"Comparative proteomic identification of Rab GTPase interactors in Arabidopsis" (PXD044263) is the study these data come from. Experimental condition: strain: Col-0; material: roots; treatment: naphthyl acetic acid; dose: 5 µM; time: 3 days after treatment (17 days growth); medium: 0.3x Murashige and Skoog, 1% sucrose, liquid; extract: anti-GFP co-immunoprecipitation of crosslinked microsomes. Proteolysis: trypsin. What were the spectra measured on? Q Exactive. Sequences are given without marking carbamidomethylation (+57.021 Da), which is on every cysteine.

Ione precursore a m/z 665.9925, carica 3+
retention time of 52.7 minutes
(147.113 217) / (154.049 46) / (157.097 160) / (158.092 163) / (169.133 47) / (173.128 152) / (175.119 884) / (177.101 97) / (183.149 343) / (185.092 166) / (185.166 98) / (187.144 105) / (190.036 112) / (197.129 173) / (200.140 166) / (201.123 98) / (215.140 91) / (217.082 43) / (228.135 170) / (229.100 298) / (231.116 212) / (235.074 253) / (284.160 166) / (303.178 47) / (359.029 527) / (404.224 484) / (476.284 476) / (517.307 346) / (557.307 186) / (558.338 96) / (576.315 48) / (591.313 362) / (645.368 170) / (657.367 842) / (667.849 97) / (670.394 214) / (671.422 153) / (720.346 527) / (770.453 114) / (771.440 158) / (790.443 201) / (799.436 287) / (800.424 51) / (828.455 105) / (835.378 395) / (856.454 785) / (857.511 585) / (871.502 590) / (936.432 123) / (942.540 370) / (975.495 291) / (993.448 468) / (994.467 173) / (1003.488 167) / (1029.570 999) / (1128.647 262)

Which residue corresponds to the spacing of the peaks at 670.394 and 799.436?
Difference 129.042, in line with glutamate (E) (residue mass 129.043).

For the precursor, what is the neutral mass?
Subtract 1.00728 from the m/z and multiply the result by 3: 1994.956 Da.

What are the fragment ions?
158.092 y1-17 | 175.119 y1 | 476.284 y4 | 557.307 b5 | 591.313 y5 | 670.394 b6 | 720.346 y6 | 771.440 a7 | 799.436 b7 | 828.455 a8 | 835.378 y7 | 856.454 b8 | 936.432 y8 | 993.448 y9

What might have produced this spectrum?
VVRDSIEGFGTDEDSLTR (99%)

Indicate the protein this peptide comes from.
Annexin D3 (ANN3, Q9SE45), residues 255 to 272 (shared; other genes: 2).

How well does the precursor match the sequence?
Theoretical m/z = 665.9921, thus error = +0.6 ppm.

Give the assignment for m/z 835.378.
m/z 835.378 corresponds to y7, i.e. the last 7 residues (DEDSLTR), charge 1+.

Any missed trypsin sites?
Number missed: 1, directly after R3.